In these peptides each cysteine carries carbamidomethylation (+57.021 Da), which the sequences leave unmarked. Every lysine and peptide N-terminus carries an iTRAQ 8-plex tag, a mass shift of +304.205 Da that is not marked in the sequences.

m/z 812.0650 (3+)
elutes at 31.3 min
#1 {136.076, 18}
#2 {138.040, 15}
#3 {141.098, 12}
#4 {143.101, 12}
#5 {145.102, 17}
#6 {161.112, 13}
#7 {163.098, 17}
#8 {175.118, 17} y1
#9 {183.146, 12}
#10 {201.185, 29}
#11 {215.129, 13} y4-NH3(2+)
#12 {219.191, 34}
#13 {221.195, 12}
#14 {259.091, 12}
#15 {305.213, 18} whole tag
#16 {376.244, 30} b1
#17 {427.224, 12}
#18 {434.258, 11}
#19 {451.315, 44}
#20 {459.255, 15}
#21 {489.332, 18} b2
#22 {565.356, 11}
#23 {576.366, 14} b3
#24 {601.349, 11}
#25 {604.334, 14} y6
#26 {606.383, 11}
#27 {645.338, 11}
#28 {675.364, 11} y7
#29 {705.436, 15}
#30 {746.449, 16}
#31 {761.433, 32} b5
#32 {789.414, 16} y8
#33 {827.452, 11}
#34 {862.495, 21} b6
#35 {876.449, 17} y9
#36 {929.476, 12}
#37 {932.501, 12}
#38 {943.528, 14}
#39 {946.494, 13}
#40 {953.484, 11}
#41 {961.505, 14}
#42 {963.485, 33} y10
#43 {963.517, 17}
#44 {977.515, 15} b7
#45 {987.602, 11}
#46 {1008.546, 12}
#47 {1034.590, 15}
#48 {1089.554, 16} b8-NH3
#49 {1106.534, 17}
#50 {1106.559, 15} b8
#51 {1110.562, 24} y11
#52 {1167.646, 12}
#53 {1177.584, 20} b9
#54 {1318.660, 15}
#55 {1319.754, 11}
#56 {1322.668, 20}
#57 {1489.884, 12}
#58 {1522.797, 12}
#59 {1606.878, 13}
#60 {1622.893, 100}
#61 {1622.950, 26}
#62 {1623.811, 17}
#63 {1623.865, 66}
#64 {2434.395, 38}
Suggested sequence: ALSGQTDEAFFSSNASALASR (confident, 99%)
Theoretical neutral mass: 2433.2079 Da
Precursor mass error: -14.2 ppm
Share of listed intensity explained: 28%
Cleavages seen: 15 of 20
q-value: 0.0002
Protein: 5-methyltetrahydropteroyltriglutamate--homocysteine S-methyltransferase (Ahy_B10g106140, A0A444X9V2)
Taxon: Arachis hypogaea
Observed mass: 2433.173 Da
Order not fixed by the main ion series: G4-Q5, S16-S20

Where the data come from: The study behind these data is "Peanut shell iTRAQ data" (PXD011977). The sample analysed here came from Arachis hypogaea. Recorded for this sample: run type: fraction series; material: shell; extract: high-pH reversed-phase peptide fraction; itraq channels: mixed treatment conditions. The protein sample was treated with trypsin for digestion. Acquired on TripleTOF 5600.